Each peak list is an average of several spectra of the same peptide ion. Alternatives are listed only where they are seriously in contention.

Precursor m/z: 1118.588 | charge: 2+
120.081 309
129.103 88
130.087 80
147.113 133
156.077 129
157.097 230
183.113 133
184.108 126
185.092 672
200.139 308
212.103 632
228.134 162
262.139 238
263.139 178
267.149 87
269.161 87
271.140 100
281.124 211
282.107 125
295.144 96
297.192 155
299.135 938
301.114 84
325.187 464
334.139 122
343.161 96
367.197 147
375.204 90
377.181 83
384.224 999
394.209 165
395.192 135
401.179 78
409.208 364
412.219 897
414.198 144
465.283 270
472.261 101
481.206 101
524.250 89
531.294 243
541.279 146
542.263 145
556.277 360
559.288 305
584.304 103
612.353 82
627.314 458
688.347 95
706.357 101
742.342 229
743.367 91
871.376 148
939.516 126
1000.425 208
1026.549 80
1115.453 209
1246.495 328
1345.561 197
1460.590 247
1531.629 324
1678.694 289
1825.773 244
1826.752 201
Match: GGDIALGIGDEVLSPVMFPVLH (0.90)
Modified residues: none; Formula: C102H162N24O30S; Intensity explained: 10%; Protein: Peptidase T (pepT, P29745); Position in protein: 100-121; Taxon: Escherichia coli
Interpreted peaks: Imm-F (120.081); y4 (465.283); b5 (414.198); y1 (156.077); y8 (939.516); b7 (584.304); b4 (343.161); y2 (269.161); y5 (612.353); y9 (1026.549)

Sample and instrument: The sample was obtained from Escherichia coli. Fragmentation by HCD.